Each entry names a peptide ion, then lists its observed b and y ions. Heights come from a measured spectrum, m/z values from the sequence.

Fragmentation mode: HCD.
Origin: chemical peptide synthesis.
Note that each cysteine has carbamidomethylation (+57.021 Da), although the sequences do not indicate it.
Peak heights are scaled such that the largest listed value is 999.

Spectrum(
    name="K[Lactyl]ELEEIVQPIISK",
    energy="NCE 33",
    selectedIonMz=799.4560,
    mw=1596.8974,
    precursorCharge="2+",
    msms=[(147.113, 72, "y1"), (234.145, 279, "y2"), (330.166, 726, "b2"), (347.229, 220, "y3"), (443.250, 462, "b3"), (460.313, 21, "y4"), (557.366, 999, "y5"), (572.293, 123, "b4"), (685.424, 97, "y6"), (701.335, 136, "b5"), (784.493, 271, "y7"), (814.419, 104, "b6"), (897.577, 194, "y8"), (913.488, 48, "b7"), (1026.619, 278, "y9"), (1041.546, 42, "b8"), (1155.662, 257, "y10"), (1268.746, 337, "y11"), (1397.789, 56, "y12")]
)

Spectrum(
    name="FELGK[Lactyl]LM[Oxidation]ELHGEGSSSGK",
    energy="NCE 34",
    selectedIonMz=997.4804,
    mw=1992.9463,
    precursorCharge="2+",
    msms=[(147.113, 292, "y1"), (204.134, 272, "y2"), (277.118, 999, "b2"), (291.166, 294, "y3"), (378.198, 168, "y4"), (390.202, 212, "b3"), (447.224, 143, "b4"), (522.252, 350, "y6"), (647.340, 86, "b5"), (651.294, 122, "y7"), (674.314, 79, "y13^2"), (708.316, 949, "y8"), (774.372, 73, "y14^2"), (845.375, 959, "y9"), (859.425, 114, "y16^2"), (958.459, 307, "y10"), (1087.501, 163, "y11"), (1234.537, 200, "y12"), (1347.621, 192, "y13")]
)

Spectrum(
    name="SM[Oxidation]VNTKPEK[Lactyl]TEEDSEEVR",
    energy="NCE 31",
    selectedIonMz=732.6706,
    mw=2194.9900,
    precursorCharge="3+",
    msms=[(175.119, 619, "y1"), (235.075, 999, "b2"), (274.187, 370, "y2"), (334.143, 207, "b3"), (339.168, 48, "b6^2"), (403.230, 75, "y3"), (448.186, 57, "b4"), (496.712, 30, "y8^2"), (547.236, 19, "y9^2"), (549.234, 31, "b5"), (619.305, 107, "y5"), (677.329, 44, "b6"), (734.332, 386, "y6"), (760.342, 138, "y12^2"), (824.389, 67, "y13^2"), (863.374, 264, "y7"), (874.913, 88, "y14^2"), (903.424, 68, "b8"), (931.934, 332, "y15^2"), (981.469, 591, "y16^2"), (992.417, 179, "y8"), (1093.464, 241, "y9"), (1103.540, 19, "b9"), (1204.588, 9, "b10"), (1293.580, 19, "y10"), (1422.623, 22, "y11"), (1519.676, 373, "y12")]
)

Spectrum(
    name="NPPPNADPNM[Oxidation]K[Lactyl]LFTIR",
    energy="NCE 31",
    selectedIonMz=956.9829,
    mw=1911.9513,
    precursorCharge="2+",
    msms=[(175.119, 272, "y1"), (212.103, 297, "b2"), (288.203, 43, "y2"), (309.156, 420, "b3"), (389.251, 121, "y3"), (406.208, 44, "b4"), (520.251, 19, "b5"), (536.319, 165, "y4"), (591.289, 20, "b6"), (604.329, 82, "y9^2"), (649.403, 36, "y5"), (661.842, 28, "y10^2"), (689.327, 15, "b12^2"), (697.361, 4, "y11^2"), (706.315, 90, "b7"), (754.382, 32, "y12^2"), (802.909, 122, "y13^2"), (813.385, 75, "b14^2"), (849.519, 14, "y6"), (851.435, 999, "y14^2"), (869.927, 9, "b15^2"), (899.961, 376, "y15^2"), (996.555, 7, "y7"), (1207.650, 428, "y9"), (1264.563, 3, "b11"), (1322.677, 86, "y10"), (1393.714, 67, "y11"), (1507.757, 30, "y12"), (1604.810, 121, "y13"), (1701.863, 124, "y14")]
)

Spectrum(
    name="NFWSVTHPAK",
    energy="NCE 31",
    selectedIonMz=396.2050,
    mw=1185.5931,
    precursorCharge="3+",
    msms=[(147.113, 647, "y1"), (218.150, 85, "y2"), (226.634, 132, "y4^2"), (262.119, 188, "b2"), (277.158, 75, "y5^2"), (315.203, 999, "y3"), (326.692, 60, "y6^2"), (370.208, 366, "y7^2"), (448.198, 42, "b3"), (452.262, 267, "y4"), (463.248, 111, "y8^2"), (485.233, 17, "b8^2"), (536.782, 78, "y9^2"), (553.309, 903, "y5"), (634.298, 86, "b5"), (652.378, 282, "y6"), (739.410, 675, "y7"), (925.489, 12, "y8")]
)

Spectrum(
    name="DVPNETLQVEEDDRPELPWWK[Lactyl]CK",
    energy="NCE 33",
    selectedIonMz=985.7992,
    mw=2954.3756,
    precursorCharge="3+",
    msms=[(147.113, 999, "y1"), (215.103, 467, "b2"), (312.155, 490, "b3"), (793.893, 260, "y11^2")]
)